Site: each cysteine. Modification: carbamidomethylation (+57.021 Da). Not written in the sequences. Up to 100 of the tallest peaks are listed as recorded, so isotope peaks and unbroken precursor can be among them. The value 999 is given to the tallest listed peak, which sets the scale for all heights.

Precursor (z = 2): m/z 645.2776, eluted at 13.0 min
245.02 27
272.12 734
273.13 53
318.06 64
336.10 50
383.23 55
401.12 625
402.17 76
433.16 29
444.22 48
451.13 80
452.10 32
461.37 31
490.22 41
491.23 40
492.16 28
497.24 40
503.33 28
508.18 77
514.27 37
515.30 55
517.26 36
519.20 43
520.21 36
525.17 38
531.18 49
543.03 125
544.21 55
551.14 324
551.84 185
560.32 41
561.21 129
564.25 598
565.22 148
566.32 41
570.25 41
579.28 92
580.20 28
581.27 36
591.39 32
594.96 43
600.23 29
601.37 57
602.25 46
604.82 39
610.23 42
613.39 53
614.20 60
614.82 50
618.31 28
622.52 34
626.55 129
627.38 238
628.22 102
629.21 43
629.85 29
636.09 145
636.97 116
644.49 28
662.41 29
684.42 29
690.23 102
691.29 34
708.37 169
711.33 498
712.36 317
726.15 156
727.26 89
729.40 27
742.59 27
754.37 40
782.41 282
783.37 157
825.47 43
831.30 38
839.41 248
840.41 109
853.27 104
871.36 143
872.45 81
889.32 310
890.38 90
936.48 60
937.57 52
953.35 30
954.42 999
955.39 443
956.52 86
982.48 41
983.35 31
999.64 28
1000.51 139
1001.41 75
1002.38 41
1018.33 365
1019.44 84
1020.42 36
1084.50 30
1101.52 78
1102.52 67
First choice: TSM[Oxidation]N[Deamidated]GAFYEPR
How sure: very high
Modifications: oxidation on M3 and deamidation on N4
Molecular formula: C55H80N14O20S
From protein: Sfi1 spindle body domain-containing protein (CHLRE_04g215800v5, A0A2K3DTQ9)
Location: 187-197
Observed mass: 1288.541 Da
Peak identities: 272.12 is y_2; 401.12 is y_3; 564.25 is y_4; 711.33 is y_5; 782.41 is y_6; 839.41 is y_7; 954.42 is y_8; 1101.52 is y_9; 336.10 is b_3; 451.13 is b_4; 508.18 is b_5; 579.28 is b_6; 726.15 is b_7; 889.32 is b_8; 1018.33 is b_9; 383.23 is y_3-18; 936.48 is y_8-18; 318.06 is b_3-18; 433.16 is b_4-18; 490.22 is b_5-18; 561.21 is b_6-18; 871.36 is b_8-18; 551.14 is y_9^2 or a_6; 636.09 is precursor-18^2; 402.17 is y_3+i; 452.10 is b_4+i; 565.22 is y_4+i; 580.20 is b_6+i; 727.26 is b_7+i; 783.37 is y_6+i; 840.41 is y_7+i; 872.45 is b_8-18+i; 890.38 is b_8+i; 955.39 is y_8+i; 1019.44 is b_9+i; 1102.52 is y_9+i

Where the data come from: The sample material stems from Chlamydomonas reinhardtii. Tests whether CONSTANS (CrCO) in Chlamydomonas reinhardtii is ubiquitinated and degraded by proteasomes. CrCO–Venus–3xFLAG was immunoprecipitated from the complemented crco-2/CrCO strain after proteasome inhibition with MG132 under low light, and co-precipitated proteins were identified by LC-MS/MS. Recorded for this sample: material: cells; extract: FLAG co-immunoprecipitate of CrCO–Venus–3xFLAG, in-gel digest. Digestion enzyme: trypsin. The mass spectrometer used was LTQ Orbitrap, with CID as the fragmentation method. The fragment scans are low resolution (about ±0.5 m/z).